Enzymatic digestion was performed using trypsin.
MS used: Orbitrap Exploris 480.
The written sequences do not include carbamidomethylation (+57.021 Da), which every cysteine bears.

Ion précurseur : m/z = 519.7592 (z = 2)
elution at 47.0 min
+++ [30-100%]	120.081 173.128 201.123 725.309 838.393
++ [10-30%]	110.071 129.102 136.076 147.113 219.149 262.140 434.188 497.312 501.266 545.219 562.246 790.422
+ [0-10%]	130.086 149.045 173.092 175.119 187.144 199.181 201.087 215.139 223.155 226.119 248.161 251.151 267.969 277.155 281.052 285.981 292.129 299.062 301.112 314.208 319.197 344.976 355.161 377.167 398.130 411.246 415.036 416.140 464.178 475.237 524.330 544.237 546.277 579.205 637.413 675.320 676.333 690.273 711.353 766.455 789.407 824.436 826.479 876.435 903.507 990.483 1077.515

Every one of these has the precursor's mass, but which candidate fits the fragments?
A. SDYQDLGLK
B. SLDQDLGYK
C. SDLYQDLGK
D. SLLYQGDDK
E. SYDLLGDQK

D, i.e. SLLYQGDDK. b and y ions matched: 1 for A, 3 for B, 1 for C, 9 for D and 1 for E.

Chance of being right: 0.99
Peak identities: y1 = 147.11, y2 = 262.14, y3 = 377.17, y4 = 434.19, y5 = 562.25, y6 = 725.31, y7 = 838.39, b2 = 201.12, b3 = 314.21, y1-H2O = 129.10, y1-NH3 = 130.09, y5-H2O = 544.24, y5-NH3 = 545.22, a2 = 173.13, internal LY = 277.16, internal YQ = 292.13, internal QGD = 301.11, internal QGDD = 416.14, internal YQGD = 464.18, Imm-Y = 136.08